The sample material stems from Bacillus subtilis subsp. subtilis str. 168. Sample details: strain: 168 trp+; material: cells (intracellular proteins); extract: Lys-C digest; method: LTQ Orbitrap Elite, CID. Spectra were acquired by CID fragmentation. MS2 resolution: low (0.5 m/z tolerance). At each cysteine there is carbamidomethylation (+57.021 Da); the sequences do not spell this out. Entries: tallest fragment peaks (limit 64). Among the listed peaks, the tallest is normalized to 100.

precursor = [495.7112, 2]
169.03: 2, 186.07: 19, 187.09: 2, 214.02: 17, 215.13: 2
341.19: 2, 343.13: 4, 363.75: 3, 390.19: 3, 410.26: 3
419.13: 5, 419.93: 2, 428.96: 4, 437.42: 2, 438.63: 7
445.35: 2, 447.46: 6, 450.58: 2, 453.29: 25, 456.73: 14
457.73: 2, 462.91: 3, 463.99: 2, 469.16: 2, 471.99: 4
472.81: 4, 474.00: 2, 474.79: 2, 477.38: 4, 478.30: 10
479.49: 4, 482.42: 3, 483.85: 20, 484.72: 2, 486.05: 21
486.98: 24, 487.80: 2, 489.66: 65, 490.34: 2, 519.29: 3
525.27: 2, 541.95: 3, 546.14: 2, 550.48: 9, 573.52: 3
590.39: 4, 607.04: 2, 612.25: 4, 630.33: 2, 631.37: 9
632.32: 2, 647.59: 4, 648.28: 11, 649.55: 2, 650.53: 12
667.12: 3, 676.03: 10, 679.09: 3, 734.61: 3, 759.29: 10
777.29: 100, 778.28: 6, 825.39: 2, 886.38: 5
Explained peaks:
| m/z | ion |
|---|---|
| 390.19 | y3 |
| 519.29 | y4 |
| 648.28 | y5 |
| 777.29 | y6 |
| 214.02 | b2 |
| 343.13 | b3 |
| 825.39 | b7 |
| 759.29 | y6-H2O |
| 186.07 | a2 |
| 486.98 | precursor-H2O++ |
| 778.28 | y6 iso1 |
Proposed peptide: NVEEEHSF 99%
Monoisotopic mass: 989.4090 Da | Explained intensity: 38% | Source protein: Uncharacterized protein YycD (yycD, P37480) | Measured neutral mass: 989.408 Da | Order not shown by the fragments: N1-V2, H6-S7